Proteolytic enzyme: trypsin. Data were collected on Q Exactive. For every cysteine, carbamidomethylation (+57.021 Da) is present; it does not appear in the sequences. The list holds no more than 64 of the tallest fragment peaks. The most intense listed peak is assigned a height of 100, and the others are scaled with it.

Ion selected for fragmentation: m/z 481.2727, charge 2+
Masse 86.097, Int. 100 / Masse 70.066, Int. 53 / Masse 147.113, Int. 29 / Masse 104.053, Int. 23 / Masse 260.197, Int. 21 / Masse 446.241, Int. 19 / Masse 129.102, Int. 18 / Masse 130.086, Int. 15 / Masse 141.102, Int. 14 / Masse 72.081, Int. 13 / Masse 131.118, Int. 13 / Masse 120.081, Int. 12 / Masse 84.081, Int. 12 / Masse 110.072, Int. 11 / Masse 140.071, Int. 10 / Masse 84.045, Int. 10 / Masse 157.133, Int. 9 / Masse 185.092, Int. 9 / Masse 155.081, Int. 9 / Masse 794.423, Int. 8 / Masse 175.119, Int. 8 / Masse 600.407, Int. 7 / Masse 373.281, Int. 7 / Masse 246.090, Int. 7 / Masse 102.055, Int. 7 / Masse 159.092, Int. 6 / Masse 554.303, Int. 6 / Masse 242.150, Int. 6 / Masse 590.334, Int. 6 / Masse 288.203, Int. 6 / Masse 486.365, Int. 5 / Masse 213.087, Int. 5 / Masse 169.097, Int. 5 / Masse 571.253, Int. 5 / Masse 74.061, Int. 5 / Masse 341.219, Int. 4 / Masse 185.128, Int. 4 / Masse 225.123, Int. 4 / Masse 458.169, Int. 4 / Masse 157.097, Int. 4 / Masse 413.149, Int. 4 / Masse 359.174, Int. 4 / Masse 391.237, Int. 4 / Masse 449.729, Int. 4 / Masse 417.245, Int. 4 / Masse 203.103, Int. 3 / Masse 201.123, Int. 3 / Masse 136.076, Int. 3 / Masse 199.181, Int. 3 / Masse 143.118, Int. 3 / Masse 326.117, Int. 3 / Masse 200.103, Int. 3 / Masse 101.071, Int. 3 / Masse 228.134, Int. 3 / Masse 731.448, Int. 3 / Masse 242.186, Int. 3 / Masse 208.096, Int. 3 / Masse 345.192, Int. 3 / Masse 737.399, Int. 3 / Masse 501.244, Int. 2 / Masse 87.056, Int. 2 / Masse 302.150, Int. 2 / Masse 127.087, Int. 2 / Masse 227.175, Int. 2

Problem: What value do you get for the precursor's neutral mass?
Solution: Multiplying (m/z − 1.00728) by 2 gives a neutral mass of 960.531 Da.

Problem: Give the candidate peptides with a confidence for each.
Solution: {"ETMNLILK": "99%"}

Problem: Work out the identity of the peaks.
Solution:
86.10: imm. L/I
147.11: y1
104.05: imm. M
260.20: y2
129.10: y1-H2O
130.09: y1-NH3
84.08: imm. K-NH3
84.05: imm. E-H2O
600.41: y5
373.28: y3
102.06: a1
486.37: y4
213.09: b2-H2O
571.25: b5-H2O
74.06: imm. T
341.22: int. NLI
458.17: b4-H2O
359.17: int. MNL
203.10: a2
731.45: y6
242.19: y2-H2O
87.06: imm. N

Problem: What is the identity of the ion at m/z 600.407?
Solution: The identity of the m/z 600.407 peak is y5: the last 5 residues (NLILK), charge 1+.